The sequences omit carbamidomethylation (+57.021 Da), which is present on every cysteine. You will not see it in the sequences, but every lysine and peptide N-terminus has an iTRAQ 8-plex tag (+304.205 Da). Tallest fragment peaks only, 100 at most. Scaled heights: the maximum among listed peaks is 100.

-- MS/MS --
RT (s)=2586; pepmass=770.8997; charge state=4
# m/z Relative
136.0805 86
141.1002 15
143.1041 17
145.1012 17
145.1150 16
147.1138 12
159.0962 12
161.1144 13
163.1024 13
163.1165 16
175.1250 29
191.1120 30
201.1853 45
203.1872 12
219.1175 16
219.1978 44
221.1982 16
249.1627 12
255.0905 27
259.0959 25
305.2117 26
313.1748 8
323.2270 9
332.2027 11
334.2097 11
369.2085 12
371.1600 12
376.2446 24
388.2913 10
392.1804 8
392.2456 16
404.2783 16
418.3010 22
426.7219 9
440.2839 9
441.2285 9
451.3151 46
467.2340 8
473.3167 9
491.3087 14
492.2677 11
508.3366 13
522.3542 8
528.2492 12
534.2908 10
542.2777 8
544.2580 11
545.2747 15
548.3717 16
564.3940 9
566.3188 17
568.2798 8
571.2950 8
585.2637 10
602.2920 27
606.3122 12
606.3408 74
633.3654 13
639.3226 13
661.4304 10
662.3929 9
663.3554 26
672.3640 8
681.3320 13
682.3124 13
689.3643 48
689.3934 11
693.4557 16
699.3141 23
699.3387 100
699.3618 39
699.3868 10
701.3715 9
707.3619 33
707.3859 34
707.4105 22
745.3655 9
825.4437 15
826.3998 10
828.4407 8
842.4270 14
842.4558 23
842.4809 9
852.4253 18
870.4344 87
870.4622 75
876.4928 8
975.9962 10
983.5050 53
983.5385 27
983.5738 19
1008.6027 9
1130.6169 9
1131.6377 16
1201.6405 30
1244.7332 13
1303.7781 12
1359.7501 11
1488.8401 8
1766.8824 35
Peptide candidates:
1) SVDTYIFALYDEDLKPGPGSER [0.99]
Matched intensity: 35%; Observed mass: 3079.570 Da; Stretches of unproven order: Y10-E12, P18-R22
Identified fragments:
tag ion	305.2117
LYD internal	392.1804
b1	392.2456
b2	491.3087
y5-NH3	528.2492
y5	545.2747
y8++	566.3188
y6-NH3	585.2637
y6	602.2920
b3	606.3408
y7-H2O	681.3320
y7-NH3	682.3124
b4-H2O	689.3643
y7	699.3387
b4	707.3859
a5	842.4558
b5-H2O	852.4253
b5	870.4622
y15++	975.9962
b6	983.5385
b7	1130.6169
y8	1131.6377
b8	1201.6405
y9	1244.7332
y10	1359.7501
y13	1766.8824

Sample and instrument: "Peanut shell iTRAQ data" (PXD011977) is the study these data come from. Sample organism: Arachis hypogaea. Experimental condition: run type: fraction series; material: shell; extract: high-pH reversed-phase peptide fraction; itraq channels: mixed treatment conditions. Digestion enzyme: trypsin. Instrument for these spectra: TripleTOF 5600.